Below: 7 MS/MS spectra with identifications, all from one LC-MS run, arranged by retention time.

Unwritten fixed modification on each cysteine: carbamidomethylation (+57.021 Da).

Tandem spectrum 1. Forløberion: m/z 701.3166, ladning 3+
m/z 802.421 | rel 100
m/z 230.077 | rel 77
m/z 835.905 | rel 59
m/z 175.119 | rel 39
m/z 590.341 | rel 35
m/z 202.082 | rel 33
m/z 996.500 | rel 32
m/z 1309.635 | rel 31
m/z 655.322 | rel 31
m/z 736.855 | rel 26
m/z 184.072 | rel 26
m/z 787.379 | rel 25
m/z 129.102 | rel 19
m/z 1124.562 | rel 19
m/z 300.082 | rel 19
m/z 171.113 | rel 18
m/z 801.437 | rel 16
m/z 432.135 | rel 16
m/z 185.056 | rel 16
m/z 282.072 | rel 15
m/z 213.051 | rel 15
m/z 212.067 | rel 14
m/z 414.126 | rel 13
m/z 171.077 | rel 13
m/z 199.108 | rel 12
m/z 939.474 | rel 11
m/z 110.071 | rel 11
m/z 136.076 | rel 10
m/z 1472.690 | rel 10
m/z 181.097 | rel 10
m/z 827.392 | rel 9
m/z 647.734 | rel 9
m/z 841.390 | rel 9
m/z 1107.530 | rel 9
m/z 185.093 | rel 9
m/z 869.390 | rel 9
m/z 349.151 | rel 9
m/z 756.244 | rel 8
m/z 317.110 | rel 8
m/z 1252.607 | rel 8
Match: NDSDPTYGQQGHPN[Deamidated]TWKR (very high)
What each peak is: y1+ 175.12 | y4+ 590.34 | y6+ 802.42 | y7+ 939.47 | y8+ 996.50 | y9+ 1124.56 | y10+ 1252.61 | y11+ 1309.64 | y11++ 655.32 | y12+ 1472.69 | y12++ 736.86 | y13++ 787.38 | y14++ 835.91 | b2+ 230.08 | b3+ 317.11 | b4+ 432.14 | y9-NH3+ 1107.53 | y14-NH3++ 827.39 | b2-H2O+ 212.07 | b2-NH3+ 213.05 | b3-NH3+ 300.08 | b4-H2O+ 414.13 | a2+ 202.08 | internal PT-CO 171.11 | internal PT-H2O 181.10 | internal PT 199.11 | internal YGQ 349.15 | immonium H 110.07 | immonium Y 136.08

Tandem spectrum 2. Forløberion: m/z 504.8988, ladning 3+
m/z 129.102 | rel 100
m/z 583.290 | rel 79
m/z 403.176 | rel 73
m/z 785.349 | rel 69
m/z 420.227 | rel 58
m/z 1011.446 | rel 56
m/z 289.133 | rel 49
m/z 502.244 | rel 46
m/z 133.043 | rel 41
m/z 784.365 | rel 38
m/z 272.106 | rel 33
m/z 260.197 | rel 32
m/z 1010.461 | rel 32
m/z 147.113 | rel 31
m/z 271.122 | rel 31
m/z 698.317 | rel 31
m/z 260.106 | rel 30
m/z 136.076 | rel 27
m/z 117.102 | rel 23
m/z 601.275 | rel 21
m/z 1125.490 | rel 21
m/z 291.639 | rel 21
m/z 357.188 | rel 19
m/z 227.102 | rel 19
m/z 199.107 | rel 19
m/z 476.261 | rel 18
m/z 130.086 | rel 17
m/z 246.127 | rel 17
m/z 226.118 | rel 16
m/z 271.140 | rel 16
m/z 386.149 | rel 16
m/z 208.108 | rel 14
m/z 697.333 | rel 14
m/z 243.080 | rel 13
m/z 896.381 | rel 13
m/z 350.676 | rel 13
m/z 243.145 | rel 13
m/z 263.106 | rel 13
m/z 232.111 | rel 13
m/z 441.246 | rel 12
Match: VCKNPESN[Deamidated]YCLK (very high)
What each peak is: y1+ 147.11 | y2+ 260.20 | y3+ 420.23 | y4+ 583.29 | y5+ 698.32 | y6+ 785.35 | y8+ 1011.45 | y9+ 1125.49 | b2+ 260.11 | b4+ 502.24 | y1-H2O+ 129.10 | y1-NH3+ 130.09 | y7-H2O+ 896.38 | b5-NH3++ 291.64 | a2+ 232.11 | internal PE-CO 199.11 | internal PE 227.10 | internal KN 243.15 | internal CK 289.13 | internal CKN 403.18 | immonium C(cam) 133.04 | immonium Y 136.08

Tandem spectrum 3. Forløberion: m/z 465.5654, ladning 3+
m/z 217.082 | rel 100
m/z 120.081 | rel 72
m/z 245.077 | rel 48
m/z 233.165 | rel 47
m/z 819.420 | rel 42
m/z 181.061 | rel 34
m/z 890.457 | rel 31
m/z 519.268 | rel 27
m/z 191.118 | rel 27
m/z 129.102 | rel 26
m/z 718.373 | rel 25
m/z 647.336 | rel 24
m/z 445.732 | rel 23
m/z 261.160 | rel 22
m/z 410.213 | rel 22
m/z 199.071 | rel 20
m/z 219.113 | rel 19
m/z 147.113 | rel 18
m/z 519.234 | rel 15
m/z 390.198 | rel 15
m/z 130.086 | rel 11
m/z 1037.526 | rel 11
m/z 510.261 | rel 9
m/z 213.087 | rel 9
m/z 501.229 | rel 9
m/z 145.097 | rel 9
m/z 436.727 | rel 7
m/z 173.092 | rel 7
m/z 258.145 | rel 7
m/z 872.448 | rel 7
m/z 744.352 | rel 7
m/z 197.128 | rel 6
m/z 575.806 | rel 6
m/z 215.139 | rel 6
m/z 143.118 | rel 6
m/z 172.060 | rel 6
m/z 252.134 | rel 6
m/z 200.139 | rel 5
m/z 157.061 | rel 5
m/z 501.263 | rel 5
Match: DEIFATAKENEK (very high)
What each peak is: y1+ 147.11 | y3+ 390.20 | y5+ 647.34 | y6+ 718.37 | y7+ 819.42 | y7++ 410.21 | y8+ 890.46 | y8++ 445.73 | y9+ 1037.53 | y9++ 519.27 | y10++ 575.81 | b2+ 245.08 | y1-H2O+ 129.10 | y1-NH3+ 130.09 | y2-H2O+ 258.15 | y4-H2O+ 501.23 | y8-H2O+ 872.45 | y8-H2O++ 436.73 | y9-H2O++ 510.26 | a2+ 217.08 | internal AT-CO 145.10 | internal AT 173.09 | internal FA-CO 191.12 | internal AK 200.14 | internal FA 219.11 | internal IF-CO 233.17 | internal IF 261.16 | immonium F 120.08

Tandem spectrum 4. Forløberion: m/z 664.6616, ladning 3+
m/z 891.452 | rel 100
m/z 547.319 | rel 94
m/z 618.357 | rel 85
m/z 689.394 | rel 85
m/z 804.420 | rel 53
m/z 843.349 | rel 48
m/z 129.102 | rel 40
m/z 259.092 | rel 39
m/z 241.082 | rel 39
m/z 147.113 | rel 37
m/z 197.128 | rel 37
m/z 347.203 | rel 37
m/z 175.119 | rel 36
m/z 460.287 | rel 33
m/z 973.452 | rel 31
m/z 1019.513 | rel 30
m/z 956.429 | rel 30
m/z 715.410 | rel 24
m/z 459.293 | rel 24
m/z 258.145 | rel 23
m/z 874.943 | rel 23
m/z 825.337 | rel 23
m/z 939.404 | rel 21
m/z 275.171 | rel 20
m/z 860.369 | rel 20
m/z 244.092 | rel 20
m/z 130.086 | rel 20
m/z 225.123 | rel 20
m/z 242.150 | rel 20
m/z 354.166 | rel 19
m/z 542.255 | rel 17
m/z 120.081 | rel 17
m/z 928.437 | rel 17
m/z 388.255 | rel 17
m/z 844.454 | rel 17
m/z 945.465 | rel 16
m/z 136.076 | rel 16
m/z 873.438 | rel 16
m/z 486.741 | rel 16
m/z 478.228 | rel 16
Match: QDTERETLQSDAASLATR (very high)
What each peak is: y1+ 175.12 | y3+ 347.20 | y4+ 460.29 | y5+ 547.32 | y6+ 618.36 | y7+ 689.39 | y8+ 804.42 | y9+ 891.45 | y10+ 1019.51 | y16++ 874.94 | b2+ 244.09 | b7+ 860.37 | b8+ 973.45 | y9-H2O+ 873.44 | b7-NH3+ 843.35 | b8-NH3+ 956.43 | b8-H2O++ 478.23 | b9-H2O++ 542.26 | a8+ 945.47 | internal LQ 242.15

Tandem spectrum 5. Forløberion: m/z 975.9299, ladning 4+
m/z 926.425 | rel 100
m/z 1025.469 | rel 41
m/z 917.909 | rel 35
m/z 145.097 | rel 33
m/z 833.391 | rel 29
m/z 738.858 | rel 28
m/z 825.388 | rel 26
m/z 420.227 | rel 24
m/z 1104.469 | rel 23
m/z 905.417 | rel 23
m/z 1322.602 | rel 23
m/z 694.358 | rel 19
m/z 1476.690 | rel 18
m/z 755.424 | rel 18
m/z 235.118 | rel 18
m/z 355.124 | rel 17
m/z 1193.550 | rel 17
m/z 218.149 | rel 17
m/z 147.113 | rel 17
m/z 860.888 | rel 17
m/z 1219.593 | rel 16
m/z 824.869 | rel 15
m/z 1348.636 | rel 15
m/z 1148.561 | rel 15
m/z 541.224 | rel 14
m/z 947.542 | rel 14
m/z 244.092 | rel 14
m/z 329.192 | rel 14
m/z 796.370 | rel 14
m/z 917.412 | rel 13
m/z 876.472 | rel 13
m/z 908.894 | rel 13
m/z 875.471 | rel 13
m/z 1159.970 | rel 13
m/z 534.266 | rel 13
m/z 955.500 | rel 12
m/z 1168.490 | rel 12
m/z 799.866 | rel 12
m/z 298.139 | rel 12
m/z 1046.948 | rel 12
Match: TAMSTPHVAEPAENEQDEQDEN[Deamidated]GAEASADLRADAMAK (high)
What each peak is: y1+ 147.11 | y2+ 218.15 | y4+ 420.23 | y8+ 875.47 | y11+ 1148.56 | y12+ 1219.59 | y13+ 1348.64 | y15+ 1476.69 | y15++ 738.86 | y16++ 796.37 | y17++ 860.89 | y20++ 1046.95 | y21++ 1104.47 | y22++ 1168.49 | b8+ 825.39 | b10+ 1025.47 | b12+ 1193.55 | b13+ 1322.60 | y22-NH3++ 1159.97 | a2+ 145.10 | internal PH 235.12 | internal EN 244.09 | internal AEP 298.14 | internal PHVAE 534.27 | internal PAENE 541.22 | y8+ isotope 876.47

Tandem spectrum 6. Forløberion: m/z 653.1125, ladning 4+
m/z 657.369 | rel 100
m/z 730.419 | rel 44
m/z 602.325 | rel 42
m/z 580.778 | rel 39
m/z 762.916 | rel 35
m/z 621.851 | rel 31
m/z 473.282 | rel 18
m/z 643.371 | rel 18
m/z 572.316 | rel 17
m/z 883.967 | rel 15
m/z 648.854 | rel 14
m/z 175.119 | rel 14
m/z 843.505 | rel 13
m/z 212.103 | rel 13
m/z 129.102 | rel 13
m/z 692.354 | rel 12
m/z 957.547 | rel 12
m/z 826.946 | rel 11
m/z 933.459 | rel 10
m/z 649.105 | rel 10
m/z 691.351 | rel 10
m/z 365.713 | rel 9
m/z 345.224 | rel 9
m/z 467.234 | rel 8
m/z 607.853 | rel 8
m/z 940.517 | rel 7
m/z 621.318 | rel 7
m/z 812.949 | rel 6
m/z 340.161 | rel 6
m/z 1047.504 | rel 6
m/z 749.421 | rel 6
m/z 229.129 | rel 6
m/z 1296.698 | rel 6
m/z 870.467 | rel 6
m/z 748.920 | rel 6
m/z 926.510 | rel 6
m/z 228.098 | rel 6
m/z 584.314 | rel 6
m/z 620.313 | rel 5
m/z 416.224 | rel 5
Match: AREEGIRLFAVAPNQNLKEQGLR (very high)
What each peak is: y1+ 175.12 | y3+ 345.22 | y4+ 473.28 | y5+ 602.33 | y6+ 730.42 | y6++ 365.71 | y7+ 843.51 | y8+ 957.55 | y11+ 1296.70 | y11++ 648.85 | b10++ 572.32 | b11++ 621.85 | b12++ 657.37 | b14++ 762.92 | b15++ 826.95 | b16++ 883.97 | b17++ 940.52 | y5-H2O+ 584.31 | b3-NH3+ 340.16 | internal PN 212.10

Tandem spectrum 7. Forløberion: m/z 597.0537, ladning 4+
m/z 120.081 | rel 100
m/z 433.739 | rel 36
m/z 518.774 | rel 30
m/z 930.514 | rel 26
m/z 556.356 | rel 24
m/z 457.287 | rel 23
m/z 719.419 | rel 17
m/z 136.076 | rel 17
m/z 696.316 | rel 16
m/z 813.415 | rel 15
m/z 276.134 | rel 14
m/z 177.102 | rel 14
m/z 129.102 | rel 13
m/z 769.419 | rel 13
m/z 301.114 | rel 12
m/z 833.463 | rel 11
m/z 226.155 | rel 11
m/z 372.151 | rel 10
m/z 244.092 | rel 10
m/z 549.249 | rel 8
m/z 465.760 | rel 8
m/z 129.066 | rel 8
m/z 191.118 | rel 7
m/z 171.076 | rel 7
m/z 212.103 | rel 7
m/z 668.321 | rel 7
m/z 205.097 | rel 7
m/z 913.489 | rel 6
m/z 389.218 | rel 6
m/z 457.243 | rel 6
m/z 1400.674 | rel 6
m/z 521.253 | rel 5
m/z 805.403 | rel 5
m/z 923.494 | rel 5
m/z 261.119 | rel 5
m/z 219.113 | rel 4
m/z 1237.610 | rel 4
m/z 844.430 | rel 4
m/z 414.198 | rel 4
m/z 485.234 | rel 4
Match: AGFAGDQIPKYCFPNYVGRPK (very high)
What each peak is: y4+ 457.29 | y5+ 556.36 | y6+ 719.42 | y7+ 833.46 | y8+ 930.51 | y8++ 465.76 | y10+ 1237.61 | y11+ 1400.67 | y13++ 813.42 | b2+ 129.07 | b3+ 276.13 | y1-H2O+ 129.10 | y2-H2O+ 226.16 | y8-NH3+ 913.49 | y8-NH3++ 457.24 | internal GF-CO 177.10 | internal FA-CO 191.12 | internal GF 205.10 | internal PN 212.10 | internal FA 219.11 | internal DQ 244.09 | internal GDQ 301.11 | internal AGDQ 372.15 | internal PKY 389.22 | internal GDQI 414.20 | internal PKYC 549.25 | internal PKYCF 696.32 | immonium F 120.08 | immonium Y 136.08

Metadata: Source species: Homo sapiens. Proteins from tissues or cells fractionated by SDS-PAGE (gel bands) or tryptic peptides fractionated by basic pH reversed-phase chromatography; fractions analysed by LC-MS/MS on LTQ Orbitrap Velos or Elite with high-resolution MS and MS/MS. Peptides were generated by digestion with trypsin. The peptide ions were fragmented by HCD.